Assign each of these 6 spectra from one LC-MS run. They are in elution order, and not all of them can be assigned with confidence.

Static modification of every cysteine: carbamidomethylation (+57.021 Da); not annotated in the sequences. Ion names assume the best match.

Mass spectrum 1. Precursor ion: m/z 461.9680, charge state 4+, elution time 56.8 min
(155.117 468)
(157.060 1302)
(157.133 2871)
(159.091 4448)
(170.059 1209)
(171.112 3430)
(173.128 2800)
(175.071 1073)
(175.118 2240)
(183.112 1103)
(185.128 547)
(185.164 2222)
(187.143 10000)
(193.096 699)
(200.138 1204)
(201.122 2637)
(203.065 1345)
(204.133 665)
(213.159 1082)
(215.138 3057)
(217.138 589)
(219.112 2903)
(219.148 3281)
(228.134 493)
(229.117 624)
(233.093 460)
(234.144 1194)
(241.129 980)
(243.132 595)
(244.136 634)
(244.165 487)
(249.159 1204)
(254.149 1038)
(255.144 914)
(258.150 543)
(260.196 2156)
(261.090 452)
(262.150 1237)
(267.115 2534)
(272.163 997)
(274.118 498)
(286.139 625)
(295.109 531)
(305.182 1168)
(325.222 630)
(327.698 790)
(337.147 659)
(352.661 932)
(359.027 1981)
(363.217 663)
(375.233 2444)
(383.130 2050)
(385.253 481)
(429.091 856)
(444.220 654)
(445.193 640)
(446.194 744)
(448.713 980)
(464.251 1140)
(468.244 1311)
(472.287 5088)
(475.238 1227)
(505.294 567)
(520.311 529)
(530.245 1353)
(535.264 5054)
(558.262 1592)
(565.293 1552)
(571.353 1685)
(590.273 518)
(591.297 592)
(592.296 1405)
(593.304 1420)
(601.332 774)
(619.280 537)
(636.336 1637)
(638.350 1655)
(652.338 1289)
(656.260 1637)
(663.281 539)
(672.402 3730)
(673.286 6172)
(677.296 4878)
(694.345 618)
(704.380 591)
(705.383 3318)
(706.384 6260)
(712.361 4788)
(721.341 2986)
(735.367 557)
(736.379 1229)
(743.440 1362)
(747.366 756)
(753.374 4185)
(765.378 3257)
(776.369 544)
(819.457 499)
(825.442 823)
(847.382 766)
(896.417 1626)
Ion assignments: y2 234.144, y4 505.294, y5 636.336, y6 765.378, y7 896.417, y7^2 448.713, y8^2 530.245, b4 444.220, b5 558.262, b6 673.286, b6^2 337.147, y6-18 747.366, b2-17 241.129, b6-17 656.260
Best match: TREGNDLYMEMKE(+14.02)SK
Assignment confidence: unlikely, 30%
Close rivals: TREGNDLYMEMK(+14.02)ESK [unlikely, 10%]
Observed mass: 1843.843 Da

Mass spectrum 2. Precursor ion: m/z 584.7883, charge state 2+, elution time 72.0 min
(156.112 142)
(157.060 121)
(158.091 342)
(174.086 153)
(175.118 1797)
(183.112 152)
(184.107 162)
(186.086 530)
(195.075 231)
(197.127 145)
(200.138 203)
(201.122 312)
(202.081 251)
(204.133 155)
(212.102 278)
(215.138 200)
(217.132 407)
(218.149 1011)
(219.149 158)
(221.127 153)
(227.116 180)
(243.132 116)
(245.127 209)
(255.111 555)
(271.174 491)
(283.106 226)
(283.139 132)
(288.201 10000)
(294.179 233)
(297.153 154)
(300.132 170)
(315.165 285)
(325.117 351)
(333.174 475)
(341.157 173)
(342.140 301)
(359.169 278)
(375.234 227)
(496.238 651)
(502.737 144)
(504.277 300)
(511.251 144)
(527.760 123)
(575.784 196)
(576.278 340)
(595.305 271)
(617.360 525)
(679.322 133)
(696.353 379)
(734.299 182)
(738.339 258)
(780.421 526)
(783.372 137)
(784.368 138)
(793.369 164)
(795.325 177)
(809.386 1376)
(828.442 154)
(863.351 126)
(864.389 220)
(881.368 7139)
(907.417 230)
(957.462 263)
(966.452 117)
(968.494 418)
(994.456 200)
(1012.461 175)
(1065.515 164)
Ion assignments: none made
Best match: not identified
Observed mass: 1167.562 Da

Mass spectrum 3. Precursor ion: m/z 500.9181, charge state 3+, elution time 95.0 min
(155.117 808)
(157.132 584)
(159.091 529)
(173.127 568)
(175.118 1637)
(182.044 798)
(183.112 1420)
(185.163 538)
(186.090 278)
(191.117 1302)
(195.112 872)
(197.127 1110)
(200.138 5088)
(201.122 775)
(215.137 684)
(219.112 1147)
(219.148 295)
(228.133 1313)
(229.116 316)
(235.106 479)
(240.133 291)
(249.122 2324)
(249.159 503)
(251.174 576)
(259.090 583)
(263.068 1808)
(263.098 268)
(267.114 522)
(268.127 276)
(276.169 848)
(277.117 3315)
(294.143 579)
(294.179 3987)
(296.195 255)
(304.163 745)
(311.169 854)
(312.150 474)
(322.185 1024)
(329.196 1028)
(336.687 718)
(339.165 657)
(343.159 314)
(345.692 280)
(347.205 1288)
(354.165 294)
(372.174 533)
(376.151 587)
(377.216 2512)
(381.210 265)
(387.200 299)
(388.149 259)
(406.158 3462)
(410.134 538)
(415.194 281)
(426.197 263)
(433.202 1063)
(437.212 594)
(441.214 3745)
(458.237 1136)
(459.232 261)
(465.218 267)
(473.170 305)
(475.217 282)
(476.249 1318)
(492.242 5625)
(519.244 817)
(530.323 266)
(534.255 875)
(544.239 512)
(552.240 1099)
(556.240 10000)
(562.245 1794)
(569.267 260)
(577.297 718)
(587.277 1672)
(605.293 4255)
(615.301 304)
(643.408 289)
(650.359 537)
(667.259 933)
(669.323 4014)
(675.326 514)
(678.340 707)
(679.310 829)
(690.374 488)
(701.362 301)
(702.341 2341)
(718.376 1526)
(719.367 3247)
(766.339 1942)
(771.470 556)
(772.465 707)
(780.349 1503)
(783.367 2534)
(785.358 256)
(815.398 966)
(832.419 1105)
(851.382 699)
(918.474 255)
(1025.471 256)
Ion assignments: y1 175.118, y2 322.185, y5^2 311.169, b2 200.138, b3 347.205, b4 476.249, b5 605.293, b6 718.376, b8^2 475.217, b2-17 183.112, b3-18 329.196, b4-18 458.237, b5-18 587.277, b5-18^2 294.143, a5 577.297, a6 690.374, int EEL-18 354.165, int EEL 372.174, int FEE-18 388.149, int FEE 406.158, int FEEL 519.244, int KFEE 534.255
Best match: AKFEELCADLFR at M+2
Assignment confidence: confident, 99%
Formula: C67H103N17O20S | Backbone bonds with an ion: 9 of 11 | Observed mass: 1499.732 Da (M+2 peak) | Residues whose order the peaks leave open: A1-K2, D9-L10

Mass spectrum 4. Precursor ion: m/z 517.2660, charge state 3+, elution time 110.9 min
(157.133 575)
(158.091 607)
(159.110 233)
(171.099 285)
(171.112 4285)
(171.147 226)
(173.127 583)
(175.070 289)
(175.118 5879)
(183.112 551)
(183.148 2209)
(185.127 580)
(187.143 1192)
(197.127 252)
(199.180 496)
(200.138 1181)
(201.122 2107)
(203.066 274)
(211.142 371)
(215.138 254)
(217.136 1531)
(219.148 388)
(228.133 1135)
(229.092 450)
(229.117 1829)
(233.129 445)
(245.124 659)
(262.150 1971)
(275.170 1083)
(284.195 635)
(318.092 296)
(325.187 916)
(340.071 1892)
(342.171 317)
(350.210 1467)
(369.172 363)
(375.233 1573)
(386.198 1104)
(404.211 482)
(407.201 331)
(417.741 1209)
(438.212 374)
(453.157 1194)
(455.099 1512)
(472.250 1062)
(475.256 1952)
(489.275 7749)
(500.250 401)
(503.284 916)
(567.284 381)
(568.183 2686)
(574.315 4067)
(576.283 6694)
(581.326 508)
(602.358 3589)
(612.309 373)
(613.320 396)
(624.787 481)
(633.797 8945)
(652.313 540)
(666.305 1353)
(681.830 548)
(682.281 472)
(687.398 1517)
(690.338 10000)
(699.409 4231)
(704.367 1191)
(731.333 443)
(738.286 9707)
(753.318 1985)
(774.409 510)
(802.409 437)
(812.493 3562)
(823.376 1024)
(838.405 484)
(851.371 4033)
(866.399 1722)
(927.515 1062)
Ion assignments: y1 175.118, y2 262.150, y3 375.233, y4 489.275, y5 602.358, y6 699.409, y6^2 350.210, y7 812.493, y8^2 475.256, y12^2 690.338, b2 171.112, b7 738.286, b8 851.371, y1-17 158.091, y2-17 245.124, y4-17 472.250, y12-17^2 681.830, a8 823.376, int IS-28 173.127, int DS-28 175.070, int IS-18 183.112, int LP-28 183.148, int LN-28 200.138, int IS 201.122, int DS 203.066, int LP 211.142, int LN 228.133, int PLN 325.187
Best match: GIVDSEDLPLNISR + a sodium ion in place of a proton (+21.982 Da) (site open)
Assignment confidence: probable, 90%
Observed mass: 1548.776 Da

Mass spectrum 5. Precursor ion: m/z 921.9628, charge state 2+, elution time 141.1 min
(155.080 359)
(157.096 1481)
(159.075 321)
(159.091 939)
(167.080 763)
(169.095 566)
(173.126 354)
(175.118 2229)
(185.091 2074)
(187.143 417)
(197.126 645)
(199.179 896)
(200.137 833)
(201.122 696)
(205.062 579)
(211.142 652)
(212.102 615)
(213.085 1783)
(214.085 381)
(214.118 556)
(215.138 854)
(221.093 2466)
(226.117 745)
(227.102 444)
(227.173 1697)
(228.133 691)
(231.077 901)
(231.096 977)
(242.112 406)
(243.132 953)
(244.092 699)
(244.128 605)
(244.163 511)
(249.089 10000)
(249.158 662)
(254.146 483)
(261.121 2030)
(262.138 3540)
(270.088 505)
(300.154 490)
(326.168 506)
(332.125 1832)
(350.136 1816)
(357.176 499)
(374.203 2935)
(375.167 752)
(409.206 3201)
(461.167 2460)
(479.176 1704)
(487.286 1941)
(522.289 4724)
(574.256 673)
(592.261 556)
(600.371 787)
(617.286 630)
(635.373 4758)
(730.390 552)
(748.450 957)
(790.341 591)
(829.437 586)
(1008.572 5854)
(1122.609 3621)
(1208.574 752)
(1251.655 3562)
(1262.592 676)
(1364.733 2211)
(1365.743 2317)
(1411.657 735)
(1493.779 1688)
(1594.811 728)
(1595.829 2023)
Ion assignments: none made
Best match: unknown
Observed mass: 1841.911 Da

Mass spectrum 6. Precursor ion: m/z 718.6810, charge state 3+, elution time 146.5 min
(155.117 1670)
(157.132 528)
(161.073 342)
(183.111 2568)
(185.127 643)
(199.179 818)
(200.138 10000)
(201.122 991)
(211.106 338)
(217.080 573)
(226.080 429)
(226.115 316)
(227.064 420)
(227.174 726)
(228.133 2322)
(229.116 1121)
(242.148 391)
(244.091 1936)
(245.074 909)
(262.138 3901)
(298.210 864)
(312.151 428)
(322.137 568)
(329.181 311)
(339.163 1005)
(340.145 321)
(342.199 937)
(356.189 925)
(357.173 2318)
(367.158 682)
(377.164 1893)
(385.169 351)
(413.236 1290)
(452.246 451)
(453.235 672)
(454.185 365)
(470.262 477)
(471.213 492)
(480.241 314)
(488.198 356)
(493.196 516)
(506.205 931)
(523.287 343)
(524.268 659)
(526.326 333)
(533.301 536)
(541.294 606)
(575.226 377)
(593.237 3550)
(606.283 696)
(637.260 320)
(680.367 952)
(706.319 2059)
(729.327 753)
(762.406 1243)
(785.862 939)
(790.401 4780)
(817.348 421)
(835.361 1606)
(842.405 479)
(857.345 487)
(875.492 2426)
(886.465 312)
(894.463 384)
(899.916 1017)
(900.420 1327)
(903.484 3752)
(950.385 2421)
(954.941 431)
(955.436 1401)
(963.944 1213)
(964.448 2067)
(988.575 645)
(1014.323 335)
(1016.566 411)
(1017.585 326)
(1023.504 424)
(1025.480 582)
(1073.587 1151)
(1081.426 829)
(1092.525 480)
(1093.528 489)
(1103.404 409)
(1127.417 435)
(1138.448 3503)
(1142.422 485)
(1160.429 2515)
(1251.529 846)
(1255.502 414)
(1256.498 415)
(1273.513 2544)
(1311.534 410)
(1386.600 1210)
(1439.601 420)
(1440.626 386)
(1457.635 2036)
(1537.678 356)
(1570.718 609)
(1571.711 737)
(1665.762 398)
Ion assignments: none made
Best match: no reliable match
Observed mass: 2153.021 Da

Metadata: Digestion was done with trypsin. Acquired on Q Exactive.